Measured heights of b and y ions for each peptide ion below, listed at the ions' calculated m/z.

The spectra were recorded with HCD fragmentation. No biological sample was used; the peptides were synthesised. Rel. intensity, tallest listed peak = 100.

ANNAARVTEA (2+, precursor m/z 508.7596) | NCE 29
[186.09 76] b2+|[219.10 14] y2+|[300.13 26] b3+|[320.15 12] y3+|[371.17 10] b4+|[399.71 9] b8++|[464.24 7] b9++|[575.31 26] y5+|
[598.31 13] b6+|[646.35 94] y6+|[697.37 17] b7+|[717.39 61] y7+|[798.42 33] b8+|[831.43 100] y8+|[927.46 6] b9+

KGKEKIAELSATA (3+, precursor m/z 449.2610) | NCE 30
[186.12 14] b2+|[191.10 63] y2+|[314.22 3] b3+|[342.72 9] b6++|[442.76 16] b8++|[443.26 62] b4+|[499.31 29] b9++|[542.82 57] b10++|
[571.36 8] b5+|[578.34 100] b11++|[609.34 4] y12++|[628.86 23] b12++|[684.44 7] b6+|[755.48 8] b7+|[884.52 10] b8+|[997.60 6] b9+|
[1084.64 4] b10+

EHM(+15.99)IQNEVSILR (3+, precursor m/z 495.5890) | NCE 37
[175.12 26] y1+|[267.11 15] b2+|[288.20 13] y2+|[401.29 10] y3+|[414.14 23] b3+|[488.32 100] y4+|[499.22 2] b8++|[527.23 10] b4+|
[587.39 40] y5+|[655.29 6] b5+|[716.43 7] y6+|[769.33 5] b6+|[830.47 9] y7+|[898.37 3] b7+

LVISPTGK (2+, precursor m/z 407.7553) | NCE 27
[147.11 2] y1+|[204.13 4] y2+|[213.16 31] b2+|[305.18 3] y3+|[402.23 41] y4+|[489.27 31] y5+|[602.35 100] y6+|[701.42 14] y7+

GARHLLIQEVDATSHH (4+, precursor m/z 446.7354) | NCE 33
[129.07 2] b2+|[156.08 64] y1+|[190.59 2] y3++|[211.62 3] b4++|[241.11 9] y4++|[268.16 18] b5++|[276.63 6] y5++|[285.17 9] b3+|
[293.14 17] y2+|[324.70 68] b6++|[334.14 4] y6++|[380.17 29] y3+|[381.24 58] b7++|[383.68 1] y7++|[422.23 22] b4+|[445.27 100] b8++|
[448.20 1] y8++|[481.22 31] y4+|[509.79 72] b9++|[535.31 28] b5+|[552.25 21] y5+|[559.33 2] b10++|[616.84 8] b11++|[648.39 45] b6+|
[667.28 34] y6+|[761.48 29] b7+|[766.35 2] y7+|[889.54 5] b8+|[895.39 1] y8+|[1018.58 3] b9+

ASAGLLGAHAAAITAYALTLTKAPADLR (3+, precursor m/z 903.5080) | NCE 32
[175.12 8] y1+|[287.14 8] b4+|[288.20 100] y2+|[400.22 9] b5+|[403.23 3] y3+|[436.25 3] y8++|[496.27 5] b12++|[543.32 7] y10++|
[552.81 3] b13++|[570.32 4] b7+|[571.32 35] y5+|[599.86 3] y11++|[603.34 11] b14++|[635.38 2] y12++|[638.85 8] b15++|[641.36 6] b8+|
[642.36 39] y6+|[716.91 5] y13++|[720.39 7] b16++|[752.43 2] y14++|[755.90 10] b17++|[770.45 35] y7+|[778.42 10] b9+|[812.45 4] b18++|
[849.46 13] b10+|[862.97 5] b19++|[871.50 58] y8+|[920.49 11] b11+|[930.53 9] y18++|[966.05 9] y19++|[984.58 27] y9+|[991.53 19] b12+|
[1034.58 16] y20++|[1069.60 8] b23++|[1070.10 9] y21++|[1085.63 44] y10+|[1098.61 21] y22++|[1104.62 24] b13+|[1155.15 6] y23++|[1198.72 21] y11+|
[1205.66 5] b14+|[1211.16 11] b26++|[1269.75 17] y12+|[1276.70 14] b15+|[1432.82 10] y13+|[1439.76 9] b16+|[1503.85 6] y14+|[1510.80 11] b17+|
[1604.90 11] y15+|[1623.89 6] b18+|[1860.06 3] y18+

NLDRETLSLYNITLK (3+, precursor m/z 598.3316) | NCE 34
[147.11 16] y1+|[228.13 14] b2+|[260.20 12] y2+|[343.16 2] b3+|[361.24 29] y3+|[365.18 6] b6++|[376.22 3] y6++|[421.72 1] b7++|
[432.76 2] y7++|[465.24 4] b8++|[474.33 15] y4+|[476.28 2] y8++|[499.26 5] b4+|[588.37 36] y5+|[628.30 10] b5+|[725.92 5] y12++|
[729.35 49] b6+|[751.43 100] y6+|[783.43 31] y13++|[839.97 5] y14++|[842.44 23] b7+|[864.52 26] y7+|[929.47 33] b8+|[951.55 44] y8+|
[1042.55 15] b9+|[1064.64 3] y9+|[1165.68 1] y10+|[1205.62 4] b10+